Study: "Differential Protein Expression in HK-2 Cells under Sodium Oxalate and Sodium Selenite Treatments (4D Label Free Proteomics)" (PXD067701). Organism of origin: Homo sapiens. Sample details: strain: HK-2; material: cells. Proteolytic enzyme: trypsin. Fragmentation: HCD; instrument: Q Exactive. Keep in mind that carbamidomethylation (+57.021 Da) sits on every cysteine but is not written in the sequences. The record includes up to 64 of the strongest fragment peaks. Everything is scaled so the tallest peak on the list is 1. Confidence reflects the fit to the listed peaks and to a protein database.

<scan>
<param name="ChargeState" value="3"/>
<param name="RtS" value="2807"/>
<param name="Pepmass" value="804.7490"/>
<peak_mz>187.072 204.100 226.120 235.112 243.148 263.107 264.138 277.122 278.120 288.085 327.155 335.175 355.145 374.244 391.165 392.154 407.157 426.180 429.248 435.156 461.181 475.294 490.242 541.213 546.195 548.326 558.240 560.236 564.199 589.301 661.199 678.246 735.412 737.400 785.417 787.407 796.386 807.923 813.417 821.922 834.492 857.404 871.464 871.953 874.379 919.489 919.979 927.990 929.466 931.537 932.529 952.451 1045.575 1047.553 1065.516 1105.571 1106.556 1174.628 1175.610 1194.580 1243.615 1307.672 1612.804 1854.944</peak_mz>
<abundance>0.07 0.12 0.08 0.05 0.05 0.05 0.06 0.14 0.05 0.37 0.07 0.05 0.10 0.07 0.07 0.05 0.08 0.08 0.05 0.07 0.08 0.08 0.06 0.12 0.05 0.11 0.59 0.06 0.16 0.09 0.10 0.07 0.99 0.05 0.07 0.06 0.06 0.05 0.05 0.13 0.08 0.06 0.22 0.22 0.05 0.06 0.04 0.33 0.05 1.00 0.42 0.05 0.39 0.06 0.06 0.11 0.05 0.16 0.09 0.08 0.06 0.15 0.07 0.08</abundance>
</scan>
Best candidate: NKPLGPAGSENEIPTHVLPPCAN, 90%
Modified residues: only the fixed ones
Chemical formula: C104H166N30O34S
Share of listed intensity explained: 41%
Bonds covered: 10 of 22
Protein match: GDNF family receptor alpha-1 (GFRA1, P56159)
Protein positions: 375-397
Species: Homo sapiens
Order taken from the database: N1-K2, P3-G8, S9-N11, P14-H16, P20-C21, A22-N23
Fragment assignments:
ion	m/z
y2-NH3	187.072
y2	204.100
b2-NH3	226.120
b2	243.148
internal PPC	355.145
y4	461.181
y5-NH3	541.213
internal PTHVL	548.326
y5	558.240
b8	735.412
b16-NH3²⁺	813.417
b16²⁺	821.922
b17²⁺	871.464
b18-NH3²⁺	919.489
b18²⁺	927.990
b11	1065.516
y10	1105.571
b12	1194.580
b13	1307.672
b18	1854.944